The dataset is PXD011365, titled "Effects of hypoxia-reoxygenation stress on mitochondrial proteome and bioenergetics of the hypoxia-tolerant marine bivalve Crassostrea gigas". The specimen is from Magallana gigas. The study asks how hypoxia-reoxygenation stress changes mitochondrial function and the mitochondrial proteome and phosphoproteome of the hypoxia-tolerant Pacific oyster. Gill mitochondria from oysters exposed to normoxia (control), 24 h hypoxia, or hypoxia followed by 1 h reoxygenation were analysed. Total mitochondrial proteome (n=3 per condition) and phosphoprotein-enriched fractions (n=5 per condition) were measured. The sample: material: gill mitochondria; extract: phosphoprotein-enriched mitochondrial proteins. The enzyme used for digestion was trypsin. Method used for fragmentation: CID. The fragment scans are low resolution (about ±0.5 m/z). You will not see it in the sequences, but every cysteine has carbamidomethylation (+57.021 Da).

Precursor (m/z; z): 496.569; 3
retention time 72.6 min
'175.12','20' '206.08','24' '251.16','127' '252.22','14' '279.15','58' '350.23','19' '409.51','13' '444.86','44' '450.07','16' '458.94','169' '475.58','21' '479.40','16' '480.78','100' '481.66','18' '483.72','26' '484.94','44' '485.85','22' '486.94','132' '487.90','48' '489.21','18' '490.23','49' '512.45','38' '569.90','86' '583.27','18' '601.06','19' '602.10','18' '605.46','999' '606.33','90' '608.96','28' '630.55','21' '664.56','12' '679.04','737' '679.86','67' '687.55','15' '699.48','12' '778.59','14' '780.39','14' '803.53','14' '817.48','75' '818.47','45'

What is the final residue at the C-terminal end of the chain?
K, lysine.

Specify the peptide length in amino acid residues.
13 residues.

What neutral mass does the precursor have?
It comes to 1486.685 Da, via (m/z − 1.00728) × 3.

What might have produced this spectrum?
MFAPEEISAMAYK
Chance of being right: 0.99
Next best: -

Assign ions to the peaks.
y11 2+ 605.46, y12 2+ 679.04, a2 251.16, y10 2+ 569.90, b2 279.15

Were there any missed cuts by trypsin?
None present.

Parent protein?
78 kDa glucose-regulated protein (CGI_10011272, K1QZE9), residues 1 to 13.